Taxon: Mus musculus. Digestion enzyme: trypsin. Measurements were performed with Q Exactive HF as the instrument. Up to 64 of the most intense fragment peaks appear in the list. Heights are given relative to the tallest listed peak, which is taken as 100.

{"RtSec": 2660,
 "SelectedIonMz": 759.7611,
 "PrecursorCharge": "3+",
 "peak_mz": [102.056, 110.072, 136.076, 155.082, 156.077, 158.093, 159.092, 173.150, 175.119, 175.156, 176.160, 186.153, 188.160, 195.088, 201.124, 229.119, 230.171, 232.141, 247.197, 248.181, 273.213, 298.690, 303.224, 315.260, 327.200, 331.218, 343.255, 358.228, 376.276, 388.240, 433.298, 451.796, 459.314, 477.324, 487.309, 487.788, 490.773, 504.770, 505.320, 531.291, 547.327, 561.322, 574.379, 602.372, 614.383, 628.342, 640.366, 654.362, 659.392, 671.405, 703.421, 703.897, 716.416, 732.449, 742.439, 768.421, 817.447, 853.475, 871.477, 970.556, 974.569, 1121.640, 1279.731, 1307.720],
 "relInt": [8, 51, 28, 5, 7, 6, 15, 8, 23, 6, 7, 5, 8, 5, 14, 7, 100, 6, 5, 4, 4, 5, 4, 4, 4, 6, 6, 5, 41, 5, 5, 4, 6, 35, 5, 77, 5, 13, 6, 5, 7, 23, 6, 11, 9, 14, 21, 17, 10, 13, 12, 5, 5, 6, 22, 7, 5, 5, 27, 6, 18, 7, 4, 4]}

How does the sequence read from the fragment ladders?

The 3+ precursor ion, m/z 759.7611, has neutral mass 2276.261 Da.

The y ladder begins at 19.018 (water plus a proton) and is read from the C-terminus:
y1 376.276: +357.258 = K(+229.16)
y2 477.324: +101.048 = T
y3 614.383: +137.059 = H
y4 671.405: +57.022 = G
y5 742.439: +71.034 = A
y6 871.477: +129.038 = E
y7 970.556: +99.079 = V
MH+ exceeds the last y ion by 1306.71, corresponding to a gap of unknown composition

b ladder, starting at 1.007 for a proton, read from the N-terminus:
b1 358.228: +357.221 = Q with the terminal +229.16
b? 974.569: +616.341 = a gap of unknown composition
b? 1121.640: +147.071 = F
b? 1307.720: +186.080 = W

Sequence with mass gaps: [TMT6plex]-Q[gap 616.341]FWVEAGHTK[TMT6plex].

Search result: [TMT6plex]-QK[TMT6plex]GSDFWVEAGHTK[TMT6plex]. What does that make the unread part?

The gap of 616.341 is K[TMT6plex]GSD, calculated 616.338.
Peptide mass: 2276.252 Da (calculated).

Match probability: 0.99
Fragment annotation:
- y1+, 376.276
- y2+, 477.324
- y3+, 614.383
- y4+, 671.405
- y5+, 742.439
- y6+, 871.477
- y7+, 970.556
- b1+, 358.228
- b5+, 974.569
- b5++, 487.788
- b6+, 1121.640
- b6++, 561.322
- b7+, 1307.720
- b7++, 654.362
- b8++, 703.897
- b9++, 768.421
- y2-H2O+, 459.314
- y3-H2O++, 298.690
- y4-H2O++, 327.200
- y6-H2O+, 853.475
- int. GH, 195.088
- int. VE-CO, 201.124
- int. VE, 229.119
- immonium E, 102.056
- immonium H, 110.072
- immonium W, 159.092
- intact tag, 230.171